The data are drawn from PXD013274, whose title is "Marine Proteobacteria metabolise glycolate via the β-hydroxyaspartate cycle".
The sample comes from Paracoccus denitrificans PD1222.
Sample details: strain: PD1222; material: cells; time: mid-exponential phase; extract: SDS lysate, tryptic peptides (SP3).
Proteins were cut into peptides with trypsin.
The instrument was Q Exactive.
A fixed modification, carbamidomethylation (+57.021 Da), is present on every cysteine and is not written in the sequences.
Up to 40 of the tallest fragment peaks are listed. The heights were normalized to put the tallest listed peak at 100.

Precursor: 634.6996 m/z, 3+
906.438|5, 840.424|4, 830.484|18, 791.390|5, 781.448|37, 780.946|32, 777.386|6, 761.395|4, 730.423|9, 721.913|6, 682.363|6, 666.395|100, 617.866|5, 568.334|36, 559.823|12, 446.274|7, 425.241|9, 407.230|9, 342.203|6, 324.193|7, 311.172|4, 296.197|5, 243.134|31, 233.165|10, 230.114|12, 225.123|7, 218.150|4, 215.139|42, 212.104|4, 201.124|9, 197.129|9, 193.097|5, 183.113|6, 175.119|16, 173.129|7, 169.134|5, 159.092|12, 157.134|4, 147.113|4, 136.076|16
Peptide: ELVTQPVPPRPIEGITR
Estimated confidence: high
Lower-ranked matches: none found
Mods: none
Chemical formula: C85H144N24O25
Intensity explained: 81%
Source protein: Cell wall hydrolase, SleB (Pden_1928, A1B3C8)
Position in protein: 152-168
Species: Paracoccus denitrificans
Observed mass: 1901.077 Da
Fragment ions: 169.134 internal-PV-CO | 173.129 internal-VT-CO | 175.119 y1 | 183.113 internal-VT-H2O | 197.129 internal-PV | 201.124 internal-VT | 212.104 internal-TQ-H2O | 215.139 a2 | 225.123 b2-H2O | 230.114 internal-TQ | 243.134 b2 | 324.193 b3-H2O | 342.203 b3 | 425.241 b4-H2O | 446.274 y4 | 559.823 y10-NH3++ | 568.334 y10++ | 617.866 y11++ | 666.395 y12++ | 721.913 y13-NH3++ | 730.423 y13++ | 780.946 y14++ | 781.448 y14++ 13C | 830.484 y15++